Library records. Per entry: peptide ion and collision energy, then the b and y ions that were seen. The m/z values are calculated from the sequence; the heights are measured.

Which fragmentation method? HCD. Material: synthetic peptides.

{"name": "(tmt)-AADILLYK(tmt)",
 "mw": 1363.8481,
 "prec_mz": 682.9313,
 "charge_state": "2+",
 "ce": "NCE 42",
 "peakList": [[301.207,22,"b(1)"],[372.244,12,"b(2)"],[376.276,28,"y(1)"],[487.271,100,"b(3)"],[539.339,26,"y(2)"],[600.355,36,"b(4)"],[652.423,15,"y(3)"],[713.440,32,"b(5)"],[765.507,9,"y(4)"],[826.524,12,"b(6)"],[878.591,6,"y(5)"],[989.587,2,"b(7)"],[993.618,2,"y(6)"],[1064.655,2,"y(7)"]]}

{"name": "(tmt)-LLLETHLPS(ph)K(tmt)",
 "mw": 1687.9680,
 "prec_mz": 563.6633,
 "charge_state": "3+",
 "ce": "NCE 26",
 "peakList": [[320.667,14,"y(3)++"],[343.254,1,"b(1)"],[376.276,7,"y(1)"],[377.209,8,"y(4)++"],[445.739,2,"y(5)++"],[456.338,1,"b(2)"],[468.789,100,"b(6)++"],[496.262,10,"y(6)++"],[525.331,68,"b(7)++"],[543.274,2,"y(2)"],[569.422,2,"b(3)"],[640.327,17,"y(3)"],[698.465,12,"b(4)"],[753.411,2,"y(4)"],[799.513,19,"b(5)"],[936.572,4,"b(6)"],[1049.656,2,"b(7)"]]}

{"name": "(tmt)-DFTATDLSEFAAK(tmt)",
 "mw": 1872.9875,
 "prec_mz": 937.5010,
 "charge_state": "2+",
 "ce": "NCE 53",
 "peakList": [[345.197,100,"b(1)"],[376.276,11,"y(1)"],[447.313,6,"y(2)"],[492.266,21,"b(2)"],[518.350,2,"y(3)"],[593.313,15,"b(3)"],[664.350,6,"b(4)"],[765.398,2,"b(5)"],[880.425,11,"b(6)"]]}

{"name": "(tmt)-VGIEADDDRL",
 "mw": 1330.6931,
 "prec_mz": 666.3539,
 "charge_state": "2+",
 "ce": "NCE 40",
 "peakList": [[132.102,8,"y(1)"],[288.203,71,"y(2)"],[329.239,34,"b(1)"],[386.260,28,"b(2)"],[403.230,100,"y(3)"],[499.344,25,"b(3)"],[518.257,43,"y(4)"],[600.807,12,"b(9)++"],[628.387,34,"b(4)"],[699.424,11,"b(5)"],[704.321,11,"y(6)"],[814.451,35,"b(6)"],[833.364,5,"y(7)"],[929.478,51,"b(7)"],[1003.469,27,"y(9)"],[1044.505,26,"b(8)"]]}

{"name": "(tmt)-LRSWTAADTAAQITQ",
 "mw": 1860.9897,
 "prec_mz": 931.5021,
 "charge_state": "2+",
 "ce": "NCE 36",
 "peakList": [[147.076,34,"y(1)"],[248.124,48,"y(2)"],[343.254,4,"b(1)"],[361.208,2,"y(3)"],[499.355,5,"b(2)"],[508.298,7,"b(7)++"],[565.811,100,"b(8)++"],[586.387,2,"b(3)"],[616.335,65,"b(9)++"],[651.854,94,"b(10)++"],[687.372,80,"b(11)++"],[751.402,87,"b(12)++"],[772.467,3,"b(4)"],[807.944,4,"b(13)++"],[858.468,2,"b(14)++"],[873.514,3,"b(5)"],[944.552,5,"b(6)"],[1015.589,5,"b(7)"],[1130.616,37,"b(8)"],[1231.663,5,"b(9)"],[1302.700,10,"b(10)"],[1373.737,23,"b(11)"],[1501.796,13,"b(12)"],[1614.880,1,"b(13)"]]}

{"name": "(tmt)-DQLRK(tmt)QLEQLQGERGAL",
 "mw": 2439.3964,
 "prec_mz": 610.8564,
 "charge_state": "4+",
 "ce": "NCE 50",
 "peakList": [[132.102,37,"y(1)"],[203.139,11,"y(2)"],[345.197,100,"b(1)"],[367.238,3,"b(5)+++"],[371.724,7,"b(4)++"],[409.924,5,"b(6)+++"],[416.262,26,"y(4)"],[447.619,3,"b(7)+++"],[473.256,66,"b(2)"],[490.633,28,"b(8)+++"],[533.319,22,"b(9)+++"],[545.304,4,"y(5)"],[550.353,13,"b(5)++"],[571.014,3,"b(10)+++"],[586.340,23,"b(3)"],[602.326,29,"y(6)"],[613.700,4,"b(11)+++"],[614.382,6,"b(6)++"],[632.707,3,"b(12)+++"],[670.924,5,"b(7)++"],[699.409,4,"y(16)+++"],[730.384,26,"y(7)"],[735.446,10,"b(8)++"],[742.441,15,"b(4)"],[799.475,8,"b(9)++"],[843.468,12,"y(8)"],[856.017,3,"b(10)++"],[971.527,9,"y(9)"],[1100.569,7,"y(10)"],[1213.654,3,"y(11)"]]}

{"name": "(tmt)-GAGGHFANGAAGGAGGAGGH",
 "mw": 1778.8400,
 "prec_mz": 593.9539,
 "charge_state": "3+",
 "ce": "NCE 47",
 "peakList": [[120.081,40,"immonium F"],[156.077,50,"y(1)"],[213.098,15,"y(2)"],[270.120,18,"y(3)"],[287.192,2,"b(1)"],[305.169,48,"b(5)++"],[341.157,7,"y(4)"],[358.229,6,"b(2)"],[378.703,12,"b(6)++"],[398.178,6,"y(5)"],[414.222,6,"b(7)++"],[415.250,14,"b(3)"],[455.200,8,"y(6)"],[472.272,100,"b(4)"],[499.754,9,"b(9)++"],[526.237,3,"y(7)"],[535.272,2,"b(10)++"],[583.258,1,"y(8)"],[609.331,31,"b(5)"],[640.280,3,"y(9)"],[711.317,2,"y(10)"],[756.399,2,"b(6)"]]}

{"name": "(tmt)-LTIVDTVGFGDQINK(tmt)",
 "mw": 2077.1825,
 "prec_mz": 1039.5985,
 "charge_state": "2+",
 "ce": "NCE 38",
 "peakList": [[343.254,69,"b(1)"],[376.276,53,"y(1)"],[444.302,100,"b(2)"],[490.319,60,"y(2)"],[557.386,67,"b(3)"],[603.403,20,"y(3)"],[656.454,34,"b(4)"],[731.461,43,"y(4)"],[771.481,73,"b(5)"],[846.488,7,"y(5)"],[872.529,28,"b(6)"],[903.510,19,"y(6)"],[971.597,13,"b(7)"],[1028.619,14,"b(8)"],[1050.578,9,"y(7)"],[1107.600,31,"y(8)"],[1175.687,4,"b(9)"],[1206.668,7,"y(9)"],[1232.709,2,"b(10)"],[1307.716,12,"y(10)"],[1347.736,7,"b(11)"],[1422.743,7,"y(11)"],[1475.794,3,"b(12)"],[1521.811,5,"y(12)"],[1634.895,1,"y(13)"],[1735.943,1,"y(14)"]]}

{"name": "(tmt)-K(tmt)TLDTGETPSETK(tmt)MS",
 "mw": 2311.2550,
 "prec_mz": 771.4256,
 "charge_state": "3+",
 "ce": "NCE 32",
 "peakList": [[237.090,2,"y(2)"],[294.218,4,"b(1)++"],[344.742,7,"b(2)++"],[401.284,10,"b(3)++"],[458.797,100,"b(4)++"],[504.765,27,"y(7)++"],[509.321,12,"b(5)++"],[537.832,20,"b(6)++"],[555.289,5,"y(8)++"],[587.428,6,"b(1)"],[594.348,15,"y(3)"],[602.353,80,"b(7)++"],[652.877,70,"b(8)++"],[688.476,1,"b(2)"],[695.396,22,"y(4)"],[701.403,3,"b(9)++"],[744.919,5,"b(10)++"],[801.560,2,"b(3)"],[809.440,6,"b(11)++"],[824.439,11,"y(5)"],[859.964,3,"b(12)++"],[911.471,17,"y(6)"],[916.587,11,"b(4)"],[1008.523,56,"y(7)"],[1017.634,3,"b(5)"],[1074.656,3,"b(6)"],[1109.571,9,"y(8)"],[1203.698,11,"b(7)"],[1238.614,2,"y(9)"],[1295.635,4,"y(10)"],[1304.746,9,"b(8)"],[1396.683,8,"y(11)"]]}

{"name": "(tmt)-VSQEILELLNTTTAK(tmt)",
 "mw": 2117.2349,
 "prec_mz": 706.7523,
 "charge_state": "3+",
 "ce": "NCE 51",
 "peakList": [[329.239,20,"b(1)"],[376.276,27,"y(1)"],[416.271,14,"b(2)"],[447.313,17,"y(2)"],[544.329,29,"b(3)"],[548.361,11,"y(3)"],[649.408,7,"y(4)"],[673.372,100,"b(4)"],[750.456,3,"y(5)"],[786.456,39,"b(5)"],[864.499,1,"y(6)"],[899.540,12,"b(6)"],[1028.583,9,"b(7)"]]}

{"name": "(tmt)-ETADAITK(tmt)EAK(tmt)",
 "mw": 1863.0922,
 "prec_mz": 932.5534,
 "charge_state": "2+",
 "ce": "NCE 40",
 "peakList": [[359.213,41,"b(1)"],[376.276,54,"y(1)"],[447.313,38,"y(2)"],[460.260,22,"b(2)"],[531.298,11,"b(3)"],[576.355,15,"y(3)"],[609.895,20,"y(7)++"],[646.325,100,"b(4)"],[709.401,9,"b(9)++"],[717.362,45,"b(5)"],[830.446,27,"b(6)"],[933.613,12,"y(4)"],[1034.661,20,"y(5)"],[1218.782,17,"y(7)"]]}

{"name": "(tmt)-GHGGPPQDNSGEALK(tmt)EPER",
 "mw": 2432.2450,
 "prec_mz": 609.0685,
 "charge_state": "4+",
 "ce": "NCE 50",
 "peakList": [[175.119,24,"y(1)"],[212.629,55,"b(2)++"],[241.140,40,"b(3)++"],[269.650,42,"b(4)++"],[287.192,20,"b(1)"],[318.177,5,"b(5)++"],[401.214,25,"y(3)"],[424.251,17,"b(2)"],[444.261,1,"y(5)++"],[481.272,37,"b(3)"],[500.803,1,"y(6)++"],[530.257,3,"y(4)"],[536.322,3,"y(7)++"],[538.294,100,"b(4)"],[629.354,2,"y(9)++"],[672.870,1,"y(10)++"],[887.515,2,"y(5)"],[1000.599,1,"y(6)"],[1071.636,2,"y(7)"],[1257.700,1,"y(9)"]]}